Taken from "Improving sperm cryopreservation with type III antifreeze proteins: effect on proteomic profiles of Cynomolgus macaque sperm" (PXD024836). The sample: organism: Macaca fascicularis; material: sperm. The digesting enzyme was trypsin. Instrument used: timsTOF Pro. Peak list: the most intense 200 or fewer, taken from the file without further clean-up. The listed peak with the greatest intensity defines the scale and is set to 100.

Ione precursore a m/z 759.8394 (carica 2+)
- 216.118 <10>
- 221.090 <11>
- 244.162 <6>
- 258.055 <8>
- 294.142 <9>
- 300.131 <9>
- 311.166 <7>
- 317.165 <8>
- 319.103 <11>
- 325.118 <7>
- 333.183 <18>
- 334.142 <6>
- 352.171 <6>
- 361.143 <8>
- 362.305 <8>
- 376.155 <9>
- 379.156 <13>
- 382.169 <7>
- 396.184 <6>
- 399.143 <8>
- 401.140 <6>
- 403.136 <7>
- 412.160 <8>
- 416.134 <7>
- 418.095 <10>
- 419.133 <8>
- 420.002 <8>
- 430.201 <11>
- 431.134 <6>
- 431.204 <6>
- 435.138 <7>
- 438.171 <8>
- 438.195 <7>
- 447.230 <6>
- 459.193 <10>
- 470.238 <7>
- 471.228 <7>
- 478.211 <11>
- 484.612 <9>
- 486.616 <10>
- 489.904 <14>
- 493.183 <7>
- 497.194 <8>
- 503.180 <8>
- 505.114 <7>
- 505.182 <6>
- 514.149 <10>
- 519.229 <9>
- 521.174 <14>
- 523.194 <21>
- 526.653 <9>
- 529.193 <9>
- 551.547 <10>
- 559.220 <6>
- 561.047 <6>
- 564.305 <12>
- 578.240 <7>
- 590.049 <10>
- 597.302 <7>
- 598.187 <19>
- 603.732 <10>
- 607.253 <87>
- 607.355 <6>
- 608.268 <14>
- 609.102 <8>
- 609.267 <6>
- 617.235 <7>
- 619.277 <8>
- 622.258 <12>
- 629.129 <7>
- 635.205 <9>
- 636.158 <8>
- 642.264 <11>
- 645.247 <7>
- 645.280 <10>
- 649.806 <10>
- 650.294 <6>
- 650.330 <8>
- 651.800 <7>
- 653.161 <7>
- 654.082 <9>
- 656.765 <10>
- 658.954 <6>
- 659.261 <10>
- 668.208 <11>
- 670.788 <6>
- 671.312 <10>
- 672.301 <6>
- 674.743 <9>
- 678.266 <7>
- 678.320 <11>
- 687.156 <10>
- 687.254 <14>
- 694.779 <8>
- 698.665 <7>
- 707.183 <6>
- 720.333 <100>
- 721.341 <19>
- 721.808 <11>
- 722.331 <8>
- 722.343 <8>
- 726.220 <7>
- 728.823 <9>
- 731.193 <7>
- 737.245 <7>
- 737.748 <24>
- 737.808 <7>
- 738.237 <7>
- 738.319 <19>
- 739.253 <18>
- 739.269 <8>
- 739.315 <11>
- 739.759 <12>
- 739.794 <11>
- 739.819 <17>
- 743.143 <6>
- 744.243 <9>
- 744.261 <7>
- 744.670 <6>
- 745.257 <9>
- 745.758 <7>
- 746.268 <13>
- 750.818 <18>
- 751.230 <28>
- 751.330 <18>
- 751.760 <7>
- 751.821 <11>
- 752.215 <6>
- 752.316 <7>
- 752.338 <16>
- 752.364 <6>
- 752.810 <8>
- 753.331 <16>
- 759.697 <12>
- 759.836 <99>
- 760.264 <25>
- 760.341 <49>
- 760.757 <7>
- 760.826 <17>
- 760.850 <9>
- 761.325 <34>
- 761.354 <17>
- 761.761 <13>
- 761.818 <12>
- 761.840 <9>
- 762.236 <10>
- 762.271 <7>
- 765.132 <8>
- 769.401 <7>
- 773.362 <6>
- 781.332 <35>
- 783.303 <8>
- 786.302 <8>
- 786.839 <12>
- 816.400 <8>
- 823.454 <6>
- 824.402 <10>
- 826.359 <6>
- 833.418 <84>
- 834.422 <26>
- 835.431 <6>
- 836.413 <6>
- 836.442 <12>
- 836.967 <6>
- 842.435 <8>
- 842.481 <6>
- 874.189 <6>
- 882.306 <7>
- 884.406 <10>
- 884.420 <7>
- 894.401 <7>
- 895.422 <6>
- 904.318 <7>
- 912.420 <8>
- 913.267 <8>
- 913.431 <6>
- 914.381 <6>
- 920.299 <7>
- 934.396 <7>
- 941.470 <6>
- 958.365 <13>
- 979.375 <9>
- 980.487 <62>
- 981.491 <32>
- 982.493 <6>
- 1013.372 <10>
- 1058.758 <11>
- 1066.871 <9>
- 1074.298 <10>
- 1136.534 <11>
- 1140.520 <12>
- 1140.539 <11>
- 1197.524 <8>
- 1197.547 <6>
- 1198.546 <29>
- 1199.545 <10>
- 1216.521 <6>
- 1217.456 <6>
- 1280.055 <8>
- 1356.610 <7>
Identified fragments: 221.090 -> b2; 294.142 -> a3; 319.103 -> internal TGC[+57.0215]; 333.183 -> y3; 361.143 -> b4-H2O; 379.156 -> b4; 430.201 -> y4-NH3; 431.204 -> y4-NH3 isotope; 447.230 -> y4; 521.174 -> b5-H2O; 607.253 -> y5; 720.333 -> y6; 721.341 -> y6 isotope; 722.343 -> y6 2nd isotope; 751.330 -> p-NH3++; 759.836 -> p++; 760.341 -> p++ isotope; 760.850 -> p++ 2nd isotope; 761.354 -> p++ 3rd isotope; 781.332 -> b7-H2O; 816.400 -> y7-NH3; 833.418 -> y7; 834.422 -> y7 isotope; 835.431 -> y7 2nd isotope; 884.420 -> a8; 894.401 -> b8-H2O; 912.420 -> b8; 913.431 -> b8 isotope; 980.487 -> y8; 981.491 -> y8 isotope; 982.493 -> y8 2nd isotope; 1140.520 -> y9; 1197.524 -> y10
Match: YGTGC[+57.0215]FLLC[+57.0215]NTGR 99%
PTMs: carbamidomethylation on C5 and carbamidomethylation on C9
Chemical formula: C64H99N19O20S2
Calculated monoisotopic mass: 1517.6755 Da
Precursor mass error: -7.4 ppm
Bond coverage: 9 of 12
Residues whose order the peaks leave open: Y1-G2, T11-R13